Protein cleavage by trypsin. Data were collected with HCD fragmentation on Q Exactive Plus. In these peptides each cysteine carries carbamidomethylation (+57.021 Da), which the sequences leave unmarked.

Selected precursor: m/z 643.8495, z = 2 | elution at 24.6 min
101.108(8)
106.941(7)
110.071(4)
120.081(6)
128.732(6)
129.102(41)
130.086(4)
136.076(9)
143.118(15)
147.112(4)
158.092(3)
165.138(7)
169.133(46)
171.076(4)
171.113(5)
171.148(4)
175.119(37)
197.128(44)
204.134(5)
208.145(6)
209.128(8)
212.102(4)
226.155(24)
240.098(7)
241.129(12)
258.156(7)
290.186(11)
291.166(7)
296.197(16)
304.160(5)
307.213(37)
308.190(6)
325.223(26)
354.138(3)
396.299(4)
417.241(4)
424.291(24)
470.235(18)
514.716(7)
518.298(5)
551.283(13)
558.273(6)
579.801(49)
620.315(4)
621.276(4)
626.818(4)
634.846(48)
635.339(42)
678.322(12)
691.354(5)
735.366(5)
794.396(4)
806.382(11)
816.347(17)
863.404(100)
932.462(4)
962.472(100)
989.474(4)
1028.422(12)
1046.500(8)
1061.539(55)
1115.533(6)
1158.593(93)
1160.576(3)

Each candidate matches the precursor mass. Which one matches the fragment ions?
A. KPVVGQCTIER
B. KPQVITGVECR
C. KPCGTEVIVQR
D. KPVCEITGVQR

A, peptide KPVVGQCTIER. Compare the matched b and y ions: 14 for A, 5 for B, 5 for C and 7 for D.

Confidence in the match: almost certain
Annotation: {"y8": 962.472, "y7": 863.404, "y10": 1158.593, "y9": 1061.539, "y10++": 579.801, "precursor-H2O++": 634.846, "int PV-CO": 169.133, "int PV": 197.128, "precursor-NH3++": 635.339, "b3-H2O": 307.213, "y1": 175.119, "b3": 325.223, "b2": 226.155, "b4": 424.291, "int PVV": 296.197, "y5": 678.322, "y6": 806.382, "b2-NH3": 209.128, "a1": 101.108, "b2-H2O": 208.145, "y4": 518.298, "y2": 304.160, "a4": 396.299, "y3": 417.241, "y1-NH3": 158.092}